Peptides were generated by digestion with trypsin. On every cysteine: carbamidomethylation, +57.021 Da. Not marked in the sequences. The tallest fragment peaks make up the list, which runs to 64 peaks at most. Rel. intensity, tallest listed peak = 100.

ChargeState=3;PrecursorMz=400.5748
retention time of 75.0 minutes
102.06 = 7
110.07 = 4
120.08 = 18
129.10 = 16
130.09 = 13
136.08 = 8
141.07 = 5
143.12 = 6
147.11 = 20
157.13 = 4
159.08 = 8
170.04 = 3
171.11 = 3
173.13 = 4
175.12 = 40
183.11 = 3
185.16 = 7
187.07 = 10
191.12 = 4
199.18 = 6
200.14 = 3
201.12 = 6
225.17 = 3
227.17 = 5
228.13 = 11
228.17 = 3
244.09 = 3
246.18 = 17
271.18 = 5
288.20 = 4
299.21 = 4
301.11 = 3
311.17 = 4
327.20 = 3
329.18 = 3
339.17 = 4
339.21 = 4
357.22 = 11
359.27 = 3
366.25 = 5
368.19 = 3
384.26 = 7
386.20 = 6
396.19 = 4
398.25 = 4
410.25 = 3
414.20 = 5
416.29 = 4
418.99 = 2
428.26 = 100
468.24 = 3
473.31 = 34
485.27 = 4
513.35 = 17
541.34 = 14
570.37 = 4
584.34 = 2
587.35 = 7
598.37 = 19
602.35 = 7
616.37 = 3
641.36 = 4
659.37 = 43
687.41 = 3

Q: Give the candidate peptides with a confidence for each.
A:
1) RLSALGEGGLVK - very strong

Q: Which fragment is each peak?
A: 102.06 [immonium E]; 129.10 [y1-18]; 130.09 [y1-17]; 141.07 [SA-18 internal]; 143.12 [LG-28 internal]; 147.11 [y1]; 159.08 [SA internal]; 171.11 [LG internal]; 173.13 [LS-28 internal]; 183.11 [LS-18 internal]; 187.07 [GE internal]; 201.12 [LS internal]; 228.13 [GGL internal]; 228.17 [y2-18]; 244.09 [GEG internal]; 246.18 [y2]; 271.18 [b5^2+]; 301.11 [GEGG internal]; 327.20 [GGLV internal]; 329.18 [SALG internal]; 339.21 [b3-18]; 357.22 [b3]; 359.27 [y3]; 410.25 [b4-18]; 416.29 [y4]; 428.26 [b4]; 473.31 [y5]; 513.35 [a5]; 541.34 [b5]; 570.37 [a6]; 584.34 [y6-18]; 598.37 [b6]; 602.35 [y6]; 641.36 [y7-18]; 659.37 [y7]

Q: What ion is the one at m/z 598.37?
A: Assignment for m/z 598.37: b6, i.e. the first 6 residues (RLSALG), charge 1+.

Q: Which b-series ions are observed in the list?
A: b3, b4, b5 and b6.

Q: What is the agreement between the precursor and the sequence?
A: Error in ppm: -0.7 (calculated m/z 400.5751).

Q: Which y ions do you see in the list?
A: y1, y2, y3, y4, y5, y6 and y7.